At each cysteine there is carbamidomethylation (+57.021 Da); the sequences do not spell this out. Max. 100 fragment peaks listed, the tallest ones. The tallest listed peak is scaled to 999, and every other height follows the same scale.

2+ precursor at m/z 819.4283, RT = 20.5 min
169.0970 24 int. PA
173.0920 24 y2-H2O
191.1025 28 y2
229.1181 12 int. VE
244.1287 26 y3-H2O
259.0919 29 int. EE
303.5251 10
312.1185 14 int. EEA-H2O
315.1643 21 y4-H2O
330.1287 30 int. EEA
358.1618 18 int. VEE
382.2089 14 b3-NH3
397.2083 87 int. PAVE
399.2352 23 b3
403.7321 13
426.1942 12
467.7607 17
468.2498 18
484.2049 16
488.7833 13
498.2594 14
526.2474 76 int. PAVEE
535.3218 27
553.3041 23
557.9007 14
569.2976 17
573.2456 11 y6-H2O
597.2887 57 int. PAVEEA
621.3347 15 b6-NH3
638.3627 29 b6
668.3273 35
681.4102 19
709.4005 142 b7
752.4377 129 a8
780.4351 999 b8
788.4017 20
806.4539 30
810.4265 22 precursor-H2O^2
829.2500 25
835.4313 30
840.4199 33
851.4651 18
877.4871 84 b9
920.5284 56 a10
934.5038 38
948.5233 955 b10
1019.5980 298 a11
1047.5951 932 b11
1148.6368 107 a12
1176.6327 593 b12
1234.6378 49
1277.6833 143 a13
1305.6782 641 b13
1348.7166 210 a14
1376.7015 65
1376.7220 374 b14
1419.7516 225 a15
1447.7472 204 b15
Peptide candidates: {"IERPAAAAPAVEEAATA": "very high"}
Mods: none; Formula: C70H116N20O25; Monoisotopic mass: 1636.8420 Da; Precursor mass error: -0.0 ppm; Intensity explained: 92%; Bond coverage: 11 of 16; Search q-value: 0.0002; Source protein: Small ribosomal subunit protein eS1 (CHLREDRAFT_168484, A8HS48); Location: 243-259; Taxon: Chlamydomonas reinhardtii; Residues whose order the peaks leave open: I1-R3, P4-A6, T16-A17

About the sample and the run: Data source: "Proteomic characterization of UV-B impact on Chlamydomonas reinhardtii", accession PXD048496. Sampled organism(s): Chlamydomonas reinhardtii. The study examines how UV-B exposure changes the proteome of the green alga Chlamydomonas reinhardtii, with attention to photoprotection and light-harvesting complex proteins. Cells were exposed to UV-B or kept under a UV-B-blocking filter, both under dim white light, for 16 h, in three biological replicates each. Recorded for this sample: material: cells, membrane-enriched pellet; treatment: UV-B; time: 16 h; medium: High Salt Medium. Digestion of the proteins employed trypsin. Data acquired on Q Exactive HF.